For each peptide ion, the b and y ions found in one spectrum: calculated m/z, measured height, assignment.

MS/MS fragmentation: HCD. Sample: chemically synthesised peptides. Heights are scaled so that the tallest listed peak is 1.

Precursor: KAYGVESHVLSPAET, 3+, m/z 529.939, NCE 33
120.066/1.00 y1
200.139/0.07 b2
249.108/0.04 y2
324.671/0.01 b6(2+)
363.203/0.05 b3
417.198/0.02 y4
420.224/0.02 b4
436.717/0.49 b8(2+)
486.251/0.34 b9(2+)
519.293/0.04 b5
542.793/0.20 b10(2+)
586.309/0.51 b11(2+)
617.314/0.01 y6
634.835/0.10 b12(2+)
648.335/0.03 b6
670.354/0.17 b13(2+)
734.875/0.04 b14(2+)
735.367/0.08 b7
872.426/0.09 b8
971.495/0.06 b9
1069.516/0.01 y10
1084.579/0.05 b10
1171.611/0.04 b11

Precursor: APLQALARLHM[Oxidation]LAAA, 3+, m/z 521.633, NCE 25
161.092/0.35 y2
169.097/0.14 b2
232.129/0.03 y3
282.181/0.04 b3
410.240/0.04 b4
536.325/0.09 b10(2+)
577.329/0.11 y11(2+)
609.842/0.28 b11(2+)
641.358/0.18 y12(2+)
666.384/0.51 b12(2+)
697.900/0.33 y13(2+)
701.903/1.00 b13(2+)
737.422/0.46 b14(2+)
746.427/0.15 y14(2+)

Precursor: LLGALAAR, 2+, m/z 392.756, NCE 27
175.119/0.03 y1
215.642/0.01 y4(2+)
227.175/0.10 b2
246.156/0.01 y2
251.161/0.01 y5(2+)
284.197/0.03 b3
317.193/0.04 y3
336.214/0.01 y7(2+)
355.234/0.01 b4
430.277/0.08 y4
501.314/0.05 y5
558.336/1.00 y6
671.420/0.15 y7

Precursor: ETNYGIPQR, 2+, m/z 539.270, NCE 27
175.119/0.04 y1
231.098/0.05 b2
257.161/0.01 y4(2+)
303.178/0.02 y2
345.140/0.07 b3
367.203/0.01 y6(2+)
400.230/1.00 y3
424.225/0.01 y7(2+)
474.749/0.01 y8(2+)
508.204/0.02 b4
513.314/0.08 y4
565.225/0.02 b5
570.336/0.56 y5
678.309/0.02 b6
733.399/0.14 y6
847.442/0.12 y7
948.490/0.01 y8

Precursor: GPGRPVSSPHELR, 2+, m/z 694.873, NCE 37
155.081/0.10 b2
175.119/0.35 y1
212.103/0.08 b3
288.203/0.53 y2
326.182/0.06 b7(2+)
368.204/0.36 b4
417.246/0.02 y3
418.225/0.02 b9(2+)
486.754/0.22 b10(2+)
511.275/0.04 y9(2+)
551.275/0.26 b11(2+)
564.325/0.02 b6
589.325/0.05 y10(2+)
607.817/0.07 b12(2+)
651.357/0.14 y5
666.363/0.02 y12(2+)
738.389/0.20 y6
825.421/0.14 y7
924.490/0.06 y8
972.501/0.07 b10
1021.543/1.00 y9
1101.544/0.25 b11
1214.628/0.06 b12